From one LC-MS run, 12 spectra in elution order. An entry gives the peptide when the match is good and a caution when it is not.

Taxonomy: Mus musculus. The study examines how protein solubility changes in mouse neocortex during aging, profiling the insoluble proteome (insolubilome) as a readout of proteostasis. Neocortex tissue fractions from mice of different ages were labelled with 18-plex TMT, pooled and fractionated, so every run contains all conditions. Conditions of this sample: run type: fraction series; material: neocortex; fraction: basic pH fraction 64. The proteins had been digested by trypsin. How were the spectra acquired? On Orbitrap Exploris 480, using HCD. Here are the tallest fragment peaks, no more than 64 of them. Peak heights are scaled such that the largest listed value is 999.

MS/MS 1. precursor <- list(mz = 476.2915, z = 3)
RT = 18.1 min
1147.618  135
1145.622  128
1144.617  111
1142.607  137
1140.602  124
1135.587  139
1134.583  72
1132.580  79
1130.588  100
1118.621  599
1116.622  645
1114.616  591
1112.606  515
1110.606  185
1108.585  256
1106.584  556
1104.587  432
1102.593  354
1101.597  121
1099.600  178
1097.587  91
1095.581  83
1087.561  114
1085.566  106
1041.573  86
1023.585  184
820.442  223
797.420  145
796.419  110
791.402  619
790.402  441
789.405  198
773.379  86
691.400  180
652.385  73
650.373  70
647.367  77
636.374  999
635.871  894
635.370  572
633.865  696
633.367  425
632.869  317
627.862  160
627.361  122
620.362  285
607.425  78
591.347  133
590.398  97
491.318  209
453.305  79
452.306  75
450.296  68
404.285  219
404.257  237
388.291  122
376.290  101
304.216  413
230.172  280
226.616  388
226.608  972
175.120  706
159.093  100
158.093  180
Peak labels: {"175.120": "y_1", "607.425": "y_2", "304.216": "y_2 2+", "404.257": "y_4 2+", "1023.585": "y_6", "404.285": "b_1", "491.318": "b_2", "620.362": "b_3", "691.400": "b_4", "820.442": "b_5", "158.093": "y_1-NH3", "590.398": "y_2-NH3", "376.290": "a_1"}
Match: [TMTpro]-VSEAEK[TMTpro]R [firm]

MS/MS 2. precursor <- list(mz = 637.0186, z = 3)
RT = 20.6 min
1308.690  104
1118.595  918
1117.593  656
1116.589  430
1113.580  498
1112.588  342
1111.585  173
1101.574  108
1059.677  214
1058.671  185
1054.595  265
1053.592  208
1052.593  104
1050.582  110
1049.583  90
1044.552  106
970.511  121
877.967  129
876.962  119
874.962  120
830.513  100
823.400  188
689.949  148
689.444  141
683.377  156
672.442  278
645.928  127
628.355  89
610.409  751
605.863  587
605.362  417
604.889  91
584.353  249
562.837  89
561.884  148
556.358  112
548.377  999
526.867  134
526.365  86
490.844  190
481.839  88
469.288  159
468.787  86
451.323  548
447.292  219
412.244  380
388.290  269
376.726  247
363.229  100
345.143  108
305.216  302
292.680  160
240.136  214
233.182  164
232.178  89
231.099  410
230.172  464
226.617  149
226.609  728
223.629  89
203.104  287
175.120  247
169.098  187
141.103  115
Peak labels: {"175.120": "y_1", "223.629": "y_3 2+", "447.292": "b_2", "584.353": "b_3", "292.680": "b_3 2+", "376.726": "b_5 2+", "412.244": "b_6 2+", "468.787": "b_7 2+", "556.358": "a_3", "305.216": "cleaved tag"}
Match: [TMTpro]-AAHPAAIVAAGGGDRDR [good]

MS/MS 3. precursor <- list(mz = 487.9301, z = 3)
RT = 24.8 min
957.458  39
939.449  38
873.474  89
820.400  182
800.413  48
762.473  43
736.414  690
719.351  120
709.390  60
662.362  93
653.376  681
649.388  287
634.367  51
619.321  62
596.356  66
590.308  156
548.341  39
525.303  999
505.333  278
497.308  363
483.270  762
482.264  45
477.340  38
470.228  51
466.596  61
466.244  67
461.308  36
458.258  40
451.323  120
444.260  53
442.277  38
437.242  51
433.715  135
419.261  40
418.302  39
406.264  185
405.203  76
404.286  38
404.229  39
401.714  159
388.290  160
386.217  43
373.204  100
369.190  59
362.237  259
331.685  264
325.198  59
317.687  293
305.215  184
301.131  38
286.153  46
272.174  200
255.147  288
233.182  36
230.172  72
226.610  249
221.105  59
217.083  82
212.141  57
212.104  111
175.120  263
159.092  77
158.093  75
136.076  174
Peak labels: {"175.120": "y_1", "272.174": "y_2", "386.217": "y_3", "483.270": "y_4", "596.356": "y_5", "653.376": "y_6", "800.413": "y_7", "362.237": "b_1", "525.303": "b_2", "662.362": "b_3", "331.685": "b_3 2+", "405.203": "b_4 2+", "433.715": "b_5 2+", "158.093": "y_1-NH3", "255.147": "y_2-NH3", "369.190": "y_3-NH3", "466.244": "y_4-NH3", "736.414": "y_7-CH4SO", "873.474": "y_8-CH4SO", "497.308": "a_2", "634.367": "a_3", "466.596": "precursor-CH4SO 3+", "212.104": "int(PN)", "301.131": "int(YH)", "136.076": "imm(Y)", "305.215": "cleaved tag"}
Match: [TMTpro]-GYHM[Oxidation]GLPNPR [good]

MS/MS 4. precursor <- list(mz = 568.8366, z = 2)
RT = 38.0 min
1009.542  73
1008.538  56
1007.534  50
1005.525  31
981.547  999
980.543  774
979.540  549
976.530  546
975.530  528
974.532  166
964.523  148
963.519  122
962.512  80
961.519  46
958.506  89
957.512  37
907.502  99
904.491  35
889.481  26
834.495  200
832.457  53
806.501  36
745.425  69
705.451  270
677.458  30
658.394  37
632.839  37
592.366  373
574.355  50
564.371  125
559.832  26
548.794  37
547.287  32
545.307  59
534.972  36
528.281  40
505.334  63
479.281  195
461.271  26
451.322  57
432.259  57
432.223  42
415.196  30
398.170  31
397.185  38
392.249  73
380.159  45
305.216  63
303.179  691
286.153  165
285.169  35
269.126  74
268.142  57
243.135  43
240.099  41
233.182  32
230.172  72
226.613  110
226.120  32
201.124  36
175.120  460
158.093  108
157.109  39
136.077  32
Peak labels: {"175.120": "y_1", "303.179": "y_2", "432.223": "y_3", "545.307": "y_4", "658.394": "y_5", "745.425": "y_6", "392.249": "b_1", "479.281": "b_2", "592.366": "b_3", "705.451": "b_4", "834.495": "b_5", "157.109": "y_1-H2O", "158.093": "y_1-NH3", "285.169": "y_2-H2O", "286.153": "y_2-NH3", "415.196": "y_3-NH3", "528.281": "y_4-NH3", "461.271": "b_2-H2O", "574.355": "b_3-H2O", "564.371": "a_3", "677.458": "a_4", "806.501": "a_5", "559.832": "precursor-H2O 2+", "305.216": "cleaved tag"}
Match: [TMTpro]-SSILEQR [tentative] / [TMTpro]-SSLLEQR [tentative]
The I/L forms fit the peaks equally well.

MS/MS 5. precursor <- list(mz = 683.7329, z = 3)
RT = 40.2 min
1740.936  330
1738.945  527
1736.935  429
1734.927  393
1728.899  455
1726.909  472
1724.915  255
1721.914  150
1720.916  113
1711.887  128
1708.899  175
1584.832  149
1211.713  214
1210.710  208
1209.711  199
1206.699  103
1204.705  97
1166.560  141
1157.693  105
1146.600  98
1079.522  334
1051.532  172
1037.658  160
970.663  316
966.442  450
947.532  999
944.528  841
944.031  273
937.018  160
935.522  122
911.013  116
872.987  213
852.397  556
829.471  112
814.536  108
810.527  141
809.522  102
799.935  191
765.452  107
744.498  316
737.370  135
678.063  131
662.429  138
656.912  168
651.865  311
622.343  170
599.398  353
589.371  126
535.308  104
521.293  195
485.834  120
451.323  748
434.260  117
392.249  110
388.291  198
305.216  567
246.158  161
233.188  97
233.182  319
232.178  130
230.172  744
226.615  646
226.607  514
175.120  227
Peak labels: {"451.323": "y_1", "970.663": "y_3", "485.834": "y_3 2+", "599.398": "y_5 2+", "656.912": "y_6 2+", "829.471": "y_9 2+", "392.249": "b_1", "521.293": "b_2", "737.370": "b_4", "852.397": "b_5", "966.442": "b_6", "1079.522": "b_7", "1166.560": "b_8", "799.935": "b_9 2+", "1051.532": "a_7", "305.216": "cleaved tag"}
Match: [TMTpro]-SESEDNISK[TMTpro]K[TMTpro] [firm]

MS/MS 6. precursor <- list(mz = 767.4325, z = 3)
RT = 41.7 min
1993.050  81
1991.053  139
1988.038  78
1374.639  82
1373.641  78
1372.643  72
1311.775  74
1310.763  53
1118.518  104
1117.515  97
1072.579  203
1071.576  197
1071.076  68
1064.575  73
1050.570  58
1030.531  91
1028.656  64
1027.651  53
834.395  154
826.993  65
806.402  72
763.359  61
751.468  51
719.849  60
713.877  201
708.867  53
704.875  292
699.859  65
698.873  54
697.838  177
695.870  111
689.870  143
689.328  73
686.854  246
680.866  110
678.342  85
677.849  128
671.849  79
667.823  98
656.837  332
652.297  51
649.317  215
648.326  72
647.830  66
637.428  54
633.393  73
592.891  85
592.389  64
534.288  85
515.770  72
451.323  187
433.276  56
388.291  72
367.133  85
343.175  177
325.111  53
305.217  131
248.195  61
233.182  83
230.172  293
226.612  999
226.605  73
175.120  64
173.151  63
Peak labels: {"451.323": "y_1", "637.428": "y_3", "751.468": "y_4", "592.389": "y_5 2+", "534.288": "b_3", "649.317": "b_4", "763.359": "b_6", "834.395": "b_7", "1117.515": "b_10", "806.402": "a_7", "305.217": "cleaved tag", "592.891": "y_5 2+ M+1", "1118.518": "b_10 M+1"}
Match: [TMTpro]-GGDDGGAPADK[TMTpro]NSVK[TMTpro] [good]

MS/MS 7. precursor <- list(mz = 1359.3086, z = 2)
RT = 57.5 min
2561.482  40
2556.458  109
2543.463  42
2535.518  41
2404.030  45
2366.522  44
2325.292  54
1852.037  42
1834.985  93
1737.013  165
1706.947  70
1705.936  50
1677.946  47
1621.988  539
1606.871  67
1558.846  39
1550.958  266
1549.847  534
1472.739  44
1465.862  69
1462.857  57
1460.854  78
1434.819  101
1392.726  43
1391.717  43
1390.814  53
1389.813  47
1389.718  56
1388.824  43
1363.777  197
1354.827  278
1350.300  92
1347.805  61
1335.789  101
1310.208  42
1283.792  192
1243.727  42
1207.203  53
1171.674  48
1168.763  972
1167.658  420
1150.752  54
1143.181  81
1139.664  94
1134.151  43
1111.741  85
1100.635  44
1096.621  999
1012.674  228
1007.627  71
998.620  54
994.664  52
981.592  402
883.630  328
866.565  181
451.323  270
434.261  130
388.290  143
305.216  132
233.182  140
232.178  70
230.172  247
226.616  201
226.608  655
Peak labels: {"451.323": "y_1", "883.630": "y_2", "1012.674": "y_3", "1111.741": "y_4", "1168.763": "y_5", "1283.792": "y_6", "1354.827": "y_7", "1550.958": "y_9", "1621.988": "y_10", "1737.013": "y_11", "1852.037": "y_12", "434.261": "b_1", "866.565": "b_2", "981.592": "b_3", "1096.621": "b_4", "1167.658": "b_5", "1363.777": "b_7", "1434.819": "b_8", "1549.847": "b_9", "1606.871": "b_10", "1705.936": "b_11", "1834.985": "b_12", "1134.151": "b_13 2+", "994.664": "y_3-H2O", "1150.752": "y_5-H2O", "1139.664": "a_5", "1335.789": "a_7", "1677.946": "a_11", "1350.300": "precursor-H2O 2+", "305.216": "cleaved tag", "1706.947": "b_11 M+1"}
Match: [TMTpro]-EK[TMTpro]DDAPVADGVEK[TMTpro]K[TMTpro] [firm]

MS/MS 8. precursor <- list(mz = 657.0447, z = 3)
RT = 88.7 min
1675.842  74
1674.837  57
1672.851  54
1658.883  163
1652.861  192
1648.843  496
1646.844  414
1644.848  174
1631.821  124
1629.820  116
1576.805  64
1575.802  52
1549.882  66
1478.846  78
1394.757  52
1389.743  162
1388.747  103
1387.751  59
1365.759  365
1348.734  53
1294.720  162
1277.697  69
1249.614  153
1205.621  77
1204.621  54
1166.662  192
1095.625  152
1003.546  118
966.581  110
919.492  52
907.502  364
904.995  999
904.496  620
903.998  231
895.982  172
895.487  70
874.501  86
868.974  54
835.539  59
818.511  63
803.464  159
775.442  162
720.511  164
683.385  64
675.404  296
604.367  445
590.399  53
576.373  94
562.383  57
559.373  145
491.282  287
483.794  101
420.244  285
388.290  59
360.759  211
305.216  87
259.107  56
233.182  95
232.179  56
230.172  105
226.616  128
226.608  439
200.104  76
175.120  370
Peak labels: {"175.120": "y_1", "720.511": "y_3", "360.759": "y_3 2+", "835.539": "y_4", "966.581": "y_5", "483.794": "y_5 2+", "1095.625": "y_6", "1166.662": "y_7", "1294.720": "y_8", "1365.759": "y_9", "683.385": "y_9 2+", "1478.846": "y_10", "1549.882": "y_11", "775.442": "y_11 2+", "420.244": "b_1", "491.282": "b_2", "604.367": "b_3", "675.404": "b_4", "803.464": "b_5", "874.501": "b_6", "1003.546": "b_7", "1249.614": "b_9", "590.399": "y_2-NH3", "818.511": "y_4-NH3", "1277.697": "y_8-NH3", "1348.734": "y_9-NH3", "576.373": "a_3", "200.104": "int(AQ)", "305.216": "cleaved tag"}
Match: [TMTpro]-DAIAQAEMDLK[TMTpro]R [firm]

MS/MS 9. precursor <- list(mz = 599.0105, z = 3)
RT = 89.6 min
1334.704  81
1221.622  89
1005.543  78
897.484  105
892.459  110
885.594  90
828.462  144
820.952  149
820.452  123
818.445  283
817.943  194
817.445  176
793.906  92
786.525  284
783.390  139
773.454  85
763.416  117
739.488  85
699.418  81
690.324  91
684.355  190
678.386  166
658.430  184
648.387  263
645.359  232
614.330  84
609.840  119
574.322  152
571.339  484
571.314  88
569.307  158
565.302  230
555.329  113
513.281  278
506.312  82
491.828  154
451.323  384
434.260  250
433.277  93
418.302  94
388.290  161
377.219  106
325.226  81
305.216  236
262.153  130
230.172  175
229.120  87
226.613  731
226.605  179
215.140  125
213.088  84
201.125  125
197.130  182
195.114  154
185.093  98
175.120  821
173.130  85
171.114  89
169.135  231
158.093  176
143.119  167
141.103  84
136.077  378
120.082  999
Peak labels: {"175.120": "y_1", "506.312": "y_4", "648.387": "y_6", "763.416": "y_7", "892.459": "y_8", "1005.543": "y_9", "1221.622": "y_11", "1334.704": "y_12", "574.322": "b_7 2+", "609.840": "b_8 2+", "645.359": "b_9 2+", "158.093": "y_1-NH3", "773.454": "b_4-NH3", "120.082": "imm(F)", "305.216": "cleaved tag"}
Match: [TMTpro]-RISEIEDAAFLAR [firm]

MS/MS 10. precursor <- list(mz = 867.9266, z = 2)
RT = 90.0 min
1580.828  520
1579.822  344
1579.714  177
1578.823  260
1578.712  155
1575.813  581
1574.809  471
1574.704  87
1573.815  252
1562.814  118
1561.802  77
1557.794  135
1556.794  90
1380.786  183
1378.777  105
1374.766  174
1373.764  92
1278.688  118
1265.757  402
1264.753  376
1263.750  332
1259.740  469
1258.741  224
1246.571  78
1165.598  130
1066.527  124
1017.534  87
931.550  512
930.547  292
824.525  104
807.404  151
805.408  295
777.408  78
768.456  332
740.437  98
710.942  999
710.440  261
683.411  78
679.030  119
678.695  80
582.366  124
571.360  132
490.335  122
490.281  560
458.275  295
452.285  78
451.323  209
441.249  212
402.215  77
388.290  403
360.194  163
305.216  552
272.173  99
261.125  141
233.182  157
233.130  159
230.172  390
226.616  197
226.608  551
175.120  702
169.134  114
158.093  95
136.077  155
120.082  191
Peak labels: {"175.120": "y_1", "490.281": "y_4", "807.404": "y_7", "452.285": "b_1", "158.093": "y_1-NH3", "402.215": "y_3-NH3", "120.082": "imm(F)", "305.216": "cleaved tag"}
Match: [TMTpro]-FMTEDTTDAPFR [fair]

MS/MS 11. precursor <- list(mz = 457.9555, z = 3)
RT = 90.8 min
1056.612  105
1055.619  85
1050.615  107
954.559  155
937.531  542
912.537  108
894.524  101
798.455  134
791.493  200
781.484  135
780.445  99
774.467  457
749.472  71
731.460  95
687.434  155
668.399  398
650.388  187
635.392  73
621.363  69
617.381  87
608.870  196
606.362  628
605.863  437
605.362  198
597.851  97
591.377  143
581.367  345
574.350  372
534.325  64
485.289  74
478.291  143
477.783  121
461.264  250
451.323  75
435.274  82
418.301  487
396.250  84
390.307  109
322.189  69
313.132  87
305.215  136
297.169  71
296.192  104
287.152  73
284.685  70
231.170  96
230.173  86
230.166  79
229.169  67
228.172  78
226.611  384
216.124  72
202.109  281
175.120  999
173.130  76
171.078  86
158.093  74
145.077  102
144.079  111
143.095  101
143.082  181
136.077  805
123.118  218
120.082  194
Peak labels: {"175.120": "y_1", "478.291": "y_3", "591.377": "y_4", "296.192": "y_4 2+", "791.493": "y_6", "396.250": "y_6 2+", "954.559": "y_7", "477.783": "y_7 2+", "418.301": "b_1", "581.367": "b_2", "668.399": "b_3", "781.484": "b_4", "158.093": "y_1-NH3", "461.264": "y_3-NH3", "574.350": "y_4-NH3", "687.434": "y_5-NH3", "774.467": "y_6-NH3", "937.531": "y_7-NH3", "650.388": "b_3-H2O", "390.307": "a_1", "120.082": "imm(F)", "136.077": "imm(Y)", "305.215": "cleaved tag"}
Match: [TMTpro]-LYSLLFRR [firm]

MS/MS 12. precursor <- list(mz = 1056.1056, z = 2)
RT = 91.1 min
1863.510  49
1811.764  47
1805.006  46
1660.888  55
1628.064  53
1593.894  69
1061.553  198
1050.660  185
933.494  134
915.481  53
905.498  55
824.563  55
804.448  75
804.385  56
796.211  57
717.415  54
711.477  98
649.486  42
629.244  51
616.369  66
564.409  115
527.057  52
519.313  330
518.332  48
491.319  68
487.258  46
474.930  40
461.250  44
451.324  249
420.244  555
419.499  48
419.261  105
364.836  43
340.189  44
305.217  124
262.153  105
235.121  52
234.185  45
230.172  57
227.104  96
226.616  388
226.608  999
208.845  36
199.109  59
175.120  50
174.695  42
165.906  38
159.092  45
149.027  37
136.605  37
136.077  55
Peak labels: {"451.324": "y_1", "564.409": "y_2", "711.477": "y_3", "824.563": "y_4", "1050.660": "y_6", "420.244": "b_1", "519.313": "b_2", "616.369": "b_3", "717.415": "b_4", "804.448": "b_5", "933.494": "b_6", "1061.553": "b_7", "1660.888": "b_12", "915.481": "b_6-H2O", "491.319": "a_2", "905.498": "a_6", "199.109": "int(PT)", "227.104": "int(PE)", "340.189": "int(PEL)", "487.258": "int(PELF)", "305.217": "cleaved tag"}
Match: [TMTpro]-DVPTSEQPELFLK[TMTpro] [firm]